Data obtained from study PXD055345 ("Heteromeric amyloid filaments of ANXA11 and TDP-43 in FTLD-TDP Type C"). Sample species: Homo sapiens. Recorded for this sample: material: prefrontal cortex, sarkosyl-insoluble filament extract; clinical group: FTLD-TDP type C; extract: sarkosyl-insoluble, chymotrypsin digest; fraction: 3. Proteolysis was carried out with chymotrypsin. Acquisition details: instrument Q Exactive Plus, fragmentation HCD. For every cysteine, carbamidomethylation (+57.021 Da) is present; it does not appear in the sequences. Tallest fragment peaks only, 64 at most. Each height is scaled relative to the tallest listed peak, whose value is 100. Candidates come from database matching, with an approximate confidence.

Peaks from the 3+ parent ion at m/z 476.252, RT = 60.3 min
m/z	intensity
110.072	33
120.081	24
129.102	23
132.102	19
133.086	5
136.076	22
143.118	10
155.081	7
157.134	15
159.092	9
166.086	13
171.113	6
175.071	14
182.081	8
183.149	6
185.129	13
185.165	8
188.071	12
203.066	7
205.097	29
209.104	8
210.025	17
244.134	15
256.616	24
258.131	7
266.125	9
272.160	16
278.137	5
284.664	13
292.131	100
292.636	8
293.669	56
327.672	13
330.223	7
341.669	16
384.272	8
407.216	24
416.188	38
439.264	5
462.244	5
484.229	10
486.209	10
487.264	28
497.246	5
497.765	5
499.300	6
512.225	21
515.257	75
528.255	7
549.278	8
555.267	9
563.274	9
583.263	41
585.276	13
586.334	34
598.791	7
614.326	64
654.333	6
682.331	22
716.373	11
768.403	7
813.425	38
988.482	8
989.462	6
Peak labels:
y1+ +L	132.102
y4+ +HAV	439.264
y7+ +GYG	716.373
y8+ +P	813.425
y8++	407.216
b2+ +N[Deamidated]S	203.066
b4+ +GR	416.188
b5+ +V	515.257
b5++	258.131
b6+ +V	614.326
b8+ +PG	768.403
b10+ +YG	988.482
b11++ +H	563.274
b12++ +A	598.791
b5-H2O+	497.246
a2+	175.071
a5+	487.264
a6+	586.334
int GHA	266.125
int PGYGH	512.225
int PGYGHA	583.263
imm. H	110.072
imm. Y	136.076
Rank 1: N[Deamidated]SGRVVPGYGHAVL [98%]
Calculated mass: 1425.7365 Da
Explained intensity: 47%
Stretches of unproven order: N1-S2, G3-R4, Y9-G10